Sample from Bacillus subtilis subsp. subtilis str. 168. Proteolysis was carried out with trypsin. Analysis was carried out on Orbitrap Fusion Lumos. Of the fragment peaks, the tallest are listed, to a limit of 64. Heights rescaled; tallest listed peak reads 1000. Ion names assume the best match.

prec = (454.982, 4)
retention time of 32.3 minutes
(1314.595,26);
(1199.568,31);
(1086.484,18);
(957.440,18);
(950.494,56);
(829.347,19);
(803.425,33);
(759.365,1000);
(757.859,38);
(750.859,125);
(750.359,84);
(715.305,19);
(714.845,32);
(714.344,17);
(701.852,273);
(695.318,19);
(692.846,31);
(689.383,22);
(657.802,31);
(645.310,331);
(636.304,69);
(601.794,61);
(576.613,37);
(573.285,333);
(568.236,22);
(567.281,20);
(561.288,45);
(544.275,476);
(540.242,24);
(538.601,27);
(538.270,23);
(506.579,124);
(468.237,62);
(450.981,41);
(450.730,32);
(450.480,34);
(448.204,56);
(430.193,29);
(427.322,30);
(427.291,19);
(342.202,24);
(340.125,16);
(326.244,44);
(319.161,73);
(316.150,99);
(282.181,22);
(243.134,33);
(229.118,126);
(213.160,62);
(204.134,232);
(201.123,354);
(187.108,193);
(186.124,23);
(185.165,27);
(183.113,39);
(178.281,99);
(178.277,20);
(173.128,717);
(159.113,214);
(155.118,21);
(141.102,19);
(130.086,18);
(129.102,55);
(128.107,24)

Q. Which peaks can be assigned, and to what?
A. y2 +GK (204.134); y3 +D (319.161); y4 +E (448.204); y5 +L (561.288); y6 +K (689.383); y7 +N (803.425); y8 +F (950.494); y9^2 +H (544.275); y10^2 +D (601.794); y11^2 +S (645.310); y12^2 +I (701.852); y12^3 (468.237); y13^2 +D (759.365); y13^3 (506.579); y15^3 +SI (573.285); b2 +VS (187.108); b14^3 (538.601); y1-18 (129.102); y1-17 (130.086); y2-18 (186.124); y4-18 (430.193); y11-18^2 (636.304); y12-18^2 (692.846); y13-18^2 (750.359); b3-18 (282.181); a2 (159.113); prec-18^4 (450.480); prec-17^4 (450.730); int. SI-28 (173.128); int. SI-18 (183.113); int. SI (201.123); int. ID (229.118); int. LE (243.134); int. SID (316.150); int. SDH (340.125); int. IDI (342.202); prec-17^4 13C (450.981); y13-18^2 13C (750.859)

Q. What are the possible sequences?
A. VSIDISDHFNKLEDGK (prob. 99%)

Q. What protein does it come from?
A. 2-oxoglutarate dehydrogenase E1 component (odhA, P23129), residues 832 to 847.